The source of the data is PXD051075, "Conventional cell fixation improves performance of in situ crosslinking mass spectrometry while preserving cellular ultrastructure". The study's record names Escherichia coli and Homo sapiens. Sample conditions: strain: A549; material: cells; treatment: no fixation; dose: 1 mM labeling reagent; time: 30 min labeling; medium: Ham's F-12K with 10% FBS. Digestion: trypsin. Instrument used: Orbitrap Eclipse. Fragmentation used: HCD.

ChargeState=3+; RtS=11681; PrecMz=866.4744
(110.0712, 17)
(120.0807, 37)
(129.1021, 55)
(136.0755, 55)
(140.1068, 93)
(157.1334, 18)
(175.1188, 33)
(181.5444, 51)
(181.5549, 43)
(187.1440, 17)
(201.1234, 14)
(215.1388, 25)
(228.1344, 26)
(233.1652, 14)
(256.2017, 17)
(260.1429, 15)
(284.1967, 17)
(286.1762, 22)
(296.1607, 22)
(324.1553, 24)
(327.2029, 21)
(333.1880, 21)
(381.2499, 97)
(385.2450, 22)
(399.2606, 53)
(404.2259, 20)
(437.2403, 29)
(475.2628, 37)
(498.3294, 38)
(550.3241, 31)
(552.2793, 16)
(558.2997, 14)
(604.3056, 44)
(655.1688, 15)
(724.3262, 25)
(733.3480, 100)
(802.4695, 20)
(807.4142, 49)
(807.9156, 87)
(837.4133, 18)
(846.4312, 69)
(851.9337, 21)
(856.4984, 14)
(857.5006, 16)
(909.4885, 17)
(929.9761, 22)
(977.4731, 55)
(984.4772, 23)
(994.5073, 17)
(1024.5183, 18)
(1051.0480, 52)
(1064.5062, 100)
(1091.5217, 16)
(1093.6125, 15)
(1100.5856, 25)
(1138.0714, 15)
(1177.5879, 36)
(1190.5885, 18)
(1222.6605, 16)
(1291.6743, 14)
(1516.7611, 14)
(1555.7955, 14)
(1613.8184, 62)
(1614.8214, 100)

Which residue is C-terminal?
R = arginine.

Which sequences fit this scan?
#1 ITK[+56.0262]VLNMKPPEILSMIEEAAGTR (90%)

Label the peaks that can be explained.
{"175.1188": "y1", "187.1440": "a2", "201.1234": "LS internal", "215.1388": "b2", "228.1344": "LN internal", "256.2017": "K[+56.0262]V-CO internal", "260.1429": "MK internal", "284.1967": "K[+56.0262]V internal", "286.1762": "TK[+56.0262] internal", "324.1553": "PPE internal", "327.2029": "VLN internal", "333.1880": "y3", "381.2499": "b3-H2O", "385.2450": "TK[+56.0262]V internal", "399.2606": "b3", "404.2259": "y4", "437.2403": "PPEI internal", "475.2628": "y5", "498.3294": "b4", "550.3241": "PPEIL internal", "604.3056": "y6", "733.3480": "y7", "807.4142": "y15^2", "807.9156": "y15^2 isotope", "846.4312": "y8", "856.4984": "b7", "977.4731": "y9", "1064.5062": "y10", "1177.5879": "y11", "1516.7611": "y14", "1613.8184": "y15", "1614.8214": "y15 isotope"}